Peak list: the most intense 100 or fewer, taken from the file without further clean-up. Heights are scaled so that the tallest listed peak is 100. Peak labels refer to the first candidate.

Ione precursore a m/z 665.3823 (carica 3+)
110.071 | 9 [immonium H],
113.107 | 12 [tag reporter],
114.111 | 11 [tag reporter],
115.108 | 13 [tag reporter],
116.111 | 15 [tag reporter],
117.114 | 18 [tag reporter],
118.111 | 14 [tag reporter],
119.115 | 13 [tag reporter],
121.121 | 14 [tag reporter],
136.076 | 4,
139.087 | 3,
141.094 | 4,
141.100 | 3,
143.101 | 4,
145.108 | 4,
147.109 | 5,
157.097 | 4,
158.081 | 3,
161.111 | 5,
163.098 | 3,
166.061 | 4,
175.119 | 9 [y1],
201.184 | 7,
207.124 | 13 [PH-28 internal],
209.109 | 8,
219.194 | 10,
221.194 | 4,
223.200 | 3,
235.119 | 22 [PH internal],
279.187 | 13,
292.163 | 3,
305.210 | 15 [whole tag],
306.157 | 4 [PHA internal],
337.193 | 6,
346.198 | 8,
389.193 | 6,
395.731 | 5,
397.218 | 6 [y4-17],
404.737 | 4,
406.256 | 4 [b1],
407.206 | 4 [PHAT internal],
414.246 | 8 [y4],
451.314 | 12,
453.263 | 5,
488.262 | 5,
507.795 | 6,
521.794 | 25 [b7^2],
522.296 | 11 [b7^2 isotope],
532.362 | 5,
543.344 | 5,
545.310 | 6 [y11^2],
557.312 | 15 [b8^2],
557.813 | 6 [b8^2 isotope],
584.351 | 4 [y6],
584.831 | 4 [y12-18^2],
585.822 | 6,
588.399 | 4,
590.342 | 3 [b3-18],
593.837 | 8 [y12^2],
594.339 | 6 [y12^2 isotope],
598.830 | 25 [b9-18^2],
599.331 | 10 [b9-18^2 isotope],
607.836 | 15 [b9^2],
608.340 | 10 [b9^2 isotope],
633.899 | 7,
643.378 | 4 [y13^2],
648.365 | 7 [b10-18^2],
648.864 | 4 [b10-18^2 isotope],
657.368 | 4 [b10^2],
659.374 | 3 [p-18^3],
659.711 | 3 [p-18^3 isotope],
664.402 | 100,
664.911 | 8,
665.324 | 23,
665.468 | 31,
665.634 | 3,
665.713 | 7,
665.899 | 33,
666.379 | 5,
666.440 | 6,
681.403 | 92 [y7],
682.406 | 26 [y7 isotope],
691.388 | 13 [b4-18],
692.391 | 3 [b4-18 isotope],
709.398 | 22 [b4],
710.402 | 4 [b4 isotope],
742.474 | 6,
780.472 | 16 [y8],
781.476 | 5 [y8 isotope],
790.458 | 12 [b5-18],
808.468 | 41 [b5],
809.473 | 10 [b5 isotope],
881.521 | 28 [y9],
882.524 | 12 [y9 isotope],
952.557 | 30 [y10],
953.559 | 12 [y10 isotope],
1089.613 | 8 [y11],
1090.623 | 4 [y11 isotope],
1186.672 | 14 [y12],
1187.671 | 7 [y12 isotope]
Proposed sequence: (+304.21)-TTTTVPHATVPAVPAAR
Estimated confidence: 0.99
Could also be: nothing close
Modified residues: an iTRAQ 8-plex tag on the N-terminus
Chemical formula: C81[13C]7H148N25[15N]O26
Precursor mass error: -0.6 ppm
Bond coverage: 11 of 16
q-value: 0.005
Organism: Phaeodactylum tricornutum
Peptide ends: one end was not made by the enzyme
Order not fixed by the main ion series: A12-V13, P14-A16

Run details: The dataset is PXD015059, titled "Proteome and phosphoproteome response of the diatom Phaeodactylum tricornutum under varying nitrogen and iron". The sample analysed here came from Phaeodactylum tricornutum. Conditions of this sample: material: cells. For digestion, trypsin was used. The spectra were recorded on LTQ Orbitrap Velos.